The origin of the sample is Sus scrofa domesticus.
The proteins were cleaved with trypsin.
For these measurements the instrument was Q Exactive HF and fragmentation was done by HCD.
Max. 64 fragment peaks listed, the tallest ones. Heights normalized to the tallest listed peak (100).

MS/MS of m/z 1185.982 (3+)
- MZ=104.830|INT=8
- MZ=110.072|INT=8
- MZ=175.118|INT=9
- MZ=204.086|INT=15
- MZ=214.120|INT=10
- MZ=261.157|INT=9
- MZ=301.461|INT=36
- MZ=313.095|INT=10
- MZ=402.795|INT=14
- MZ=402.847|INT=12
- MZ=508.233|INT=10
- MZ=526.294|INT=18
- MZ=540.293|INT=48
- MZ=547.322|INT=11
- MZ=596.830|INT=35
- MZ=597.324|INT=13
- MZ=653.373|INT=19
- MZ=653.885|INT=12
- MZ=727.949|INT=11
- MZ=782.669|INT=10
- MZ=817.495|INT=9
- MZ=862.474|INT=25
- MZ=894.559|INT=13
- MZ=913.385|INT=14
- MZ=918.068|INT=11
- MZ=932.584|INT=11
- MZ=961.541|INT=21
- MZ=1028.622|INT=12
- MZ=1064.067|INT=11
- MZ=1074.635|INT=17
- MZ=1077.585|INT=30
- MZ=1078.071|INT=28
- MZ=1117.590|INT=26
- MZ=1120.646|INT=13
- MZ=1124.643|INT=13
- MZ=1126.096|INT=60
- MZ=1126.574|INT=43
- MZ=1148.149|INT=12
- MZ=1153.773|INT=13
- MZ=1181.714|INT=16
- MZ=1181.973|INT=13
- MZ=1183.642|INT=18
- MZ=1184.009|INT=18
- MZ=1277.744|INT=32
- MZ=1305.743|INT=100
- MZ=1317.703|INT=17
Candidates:
1. VNTFRPQVHLLPPPSEELALNELVTLTC(+57.02)LVR	90%
PTMs: carbamidomethylation on C28 | Intensity explained: 50% | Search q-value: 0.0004 | Neutral mass: 3554.924 Da | Order not fixed by the main ion series: V1-N2, T3-H9, P13-L20, N21-E22, T25-V30
Peak labels: 1305.743 is b11+, 1126.096 is y20++, 540.293 is b9++, 596.830 is b10++, 1277.744 is a11+, 1077.585 is y19++, 1117.590 is y20-NH3++, 862.474 is y7+, 961.541 is y8+, 653.373 is b11++, 1074.635 is y9+, 1317.703 is y11+, 214.120 is b2+, 175.118 is y1+, 110.072 is imm H